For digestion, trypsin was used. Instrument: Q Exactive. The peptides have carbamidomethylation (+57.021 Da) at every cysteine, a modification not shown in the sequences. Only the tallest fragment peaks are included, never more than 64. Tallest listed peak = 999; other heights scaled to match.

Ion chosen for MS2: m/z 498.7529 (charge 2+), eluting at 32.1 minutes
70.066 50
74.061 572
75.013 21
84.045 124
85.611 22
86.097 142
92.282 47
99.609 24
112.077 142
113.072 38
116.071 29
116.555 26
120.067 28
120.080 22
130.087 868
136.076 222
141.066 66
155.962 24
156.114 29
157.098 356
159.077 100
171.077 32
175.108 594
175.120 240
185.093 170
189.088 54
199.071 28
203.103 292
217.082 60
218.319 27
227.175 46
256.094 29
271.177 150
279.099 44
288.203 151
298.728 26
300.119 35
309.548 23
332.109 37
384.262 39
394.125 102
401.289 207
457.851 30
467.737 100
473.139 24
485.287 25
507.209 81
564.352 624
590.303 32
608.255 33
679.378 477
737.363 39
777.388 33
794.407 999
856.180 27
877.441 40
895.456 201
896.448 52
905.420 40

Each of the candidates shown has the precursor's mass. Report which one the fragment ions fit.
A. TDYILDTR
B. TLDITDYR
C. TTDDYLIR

Option: C; peptide: TTDDYLIR. The matched b and y ions number 3 for A, 2 for B and 8 for C.

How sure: 0.99
Fragment assignments: 74.061 = a1, 86.097 = immonium L/I, 136.076 = immonium Y, 175.108 = a2, 175.120 = y1, 185.093 = b2-H2O, 189.088 = internal-TD-CO, 199.071 = internal-TD-H2O, 203.103 = b2, 217.082 = internal-TD, 227.175 = internal-LI, 271.177 = y2-NH3, 279.099 = internal-DY, 288.203 = y2, 300.119 = b3-H2O, 332.109 = internal-TDD, 384.262 = y3-NH3, 394.125 = internal-DDY, 401.289 = y3, 507.209 = internal-DDYL, 564.352 = y4, 679.378 = y5, 777.388 = y6-NH3, 794.407 = y6, 877.441 = y7-H2O, 895.456 = y7